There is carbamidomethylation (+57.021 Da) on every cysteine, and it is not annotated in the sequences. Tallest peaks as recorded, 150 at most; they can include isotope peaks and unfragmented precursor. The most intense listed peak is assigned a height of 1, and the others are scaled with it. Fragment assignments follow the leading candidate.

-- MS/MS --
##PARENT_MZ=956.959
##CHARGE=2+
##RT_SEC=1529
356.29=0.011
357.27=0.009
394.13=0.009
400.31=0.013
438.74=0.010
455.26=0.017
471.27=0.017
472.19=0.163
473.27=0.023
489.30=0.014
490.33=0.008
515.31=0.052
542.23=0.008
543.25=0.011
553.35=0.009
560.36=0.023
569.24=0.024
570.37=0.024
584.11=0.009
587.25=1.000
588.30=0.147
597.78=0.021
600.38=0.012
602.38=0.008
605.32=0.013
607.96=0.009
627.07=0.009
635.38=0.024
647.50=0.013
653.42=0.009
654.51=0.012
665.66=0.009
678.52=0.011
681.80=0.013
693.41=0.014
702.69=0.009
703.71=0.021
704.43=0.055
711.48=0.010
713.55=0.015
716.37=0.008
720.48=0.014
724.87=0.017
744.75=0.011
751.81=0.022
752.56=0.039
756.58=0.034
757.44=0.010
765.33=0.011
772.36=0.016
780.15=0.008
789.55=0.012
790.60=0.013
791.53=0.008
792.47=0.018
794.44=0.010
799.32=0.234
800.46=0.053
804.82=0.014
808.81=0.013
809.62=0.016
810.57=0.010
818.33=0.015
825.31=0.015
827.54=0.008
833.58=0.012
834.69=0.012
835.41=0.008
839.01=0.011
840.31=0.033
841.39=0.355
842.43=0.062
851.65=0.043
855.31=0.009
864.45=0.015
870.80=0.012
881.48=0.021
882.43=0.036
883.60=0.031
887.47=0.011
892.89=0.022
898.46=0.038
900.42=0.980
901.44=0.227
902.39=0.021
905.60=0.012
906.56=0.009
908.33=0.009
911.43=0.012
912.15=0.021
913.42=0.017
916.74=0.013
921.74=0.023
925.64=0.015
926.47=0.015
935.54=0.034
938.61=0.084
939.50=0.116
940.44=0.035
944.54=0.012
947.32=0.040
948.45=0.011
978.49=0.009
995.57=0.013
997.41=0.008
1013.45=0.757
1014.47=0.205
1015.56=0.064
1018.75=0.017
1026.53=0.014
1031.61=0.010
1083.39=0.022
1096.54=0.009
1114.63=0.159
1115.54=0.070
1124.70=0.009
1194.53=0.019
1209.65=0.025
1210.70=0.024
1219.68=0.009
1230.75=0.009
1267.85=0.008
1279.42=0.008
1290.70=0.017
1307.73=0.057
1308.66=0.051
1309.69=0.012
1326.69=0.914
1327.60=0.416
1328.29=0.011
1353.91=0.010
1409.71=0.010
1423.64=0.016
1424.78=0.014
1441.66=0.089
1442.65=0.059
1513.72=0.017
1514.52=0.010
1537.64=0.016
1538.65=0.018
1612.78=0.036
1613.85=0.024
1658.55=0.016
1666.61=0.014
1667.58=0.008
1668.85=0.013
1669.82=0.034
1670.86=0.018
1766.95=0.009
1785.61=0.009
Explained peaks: y5 (560.36); y7 (704.43); y9 (900.42); y11 (1114.63); y13 (1326.69); y14 (1441.66); b4 (472.19); b5 (587.25); b7 (799.32); b8 (898.46); b9 (1013.45); b11 (1209.65); b15 (1612.78); b16 (1669.82); y9-H2O (882.43); b5-H2O (569.24); b8-NH3 (881.48); b4 iso1 (473.27); b5 iso1 (588.30); b7 iso1 (800.46); y9 iso1 (901.44); b9 iso1 (1014.47); y11 iso1 (1115.54); b11 iso1 (1210.70); y13 iso1 (1327.60); y14 iso1 (1442.65); b15 iso1 (1613.85); b16 iso1 (1670.86)
Plausible peptides:
#1 VRTDDPDVDPVGSCVGPK	99%
Modifications: only the fixed ones | Formula: C79H129N23O30S | Monoisotopic mass: 1911.8996 Da | Intensity explained: 70% | Backbone bonds with an ion: 9 of 17 | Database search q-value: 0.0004 | Species: Bacillus subtilis | Residues the ladder does not order: V1-D4, P6-D7, P10-V11, G12-S13, C14-V15, P17-K18

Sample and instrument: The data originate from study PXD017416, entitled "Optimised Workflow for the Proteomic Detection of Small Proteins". Source species: Bacillus subtilis subsp. subtilis str. 168. Protein digestion was performed with trypsin. Fragmented by CID. Fragment tolerance: 0.5 m/z.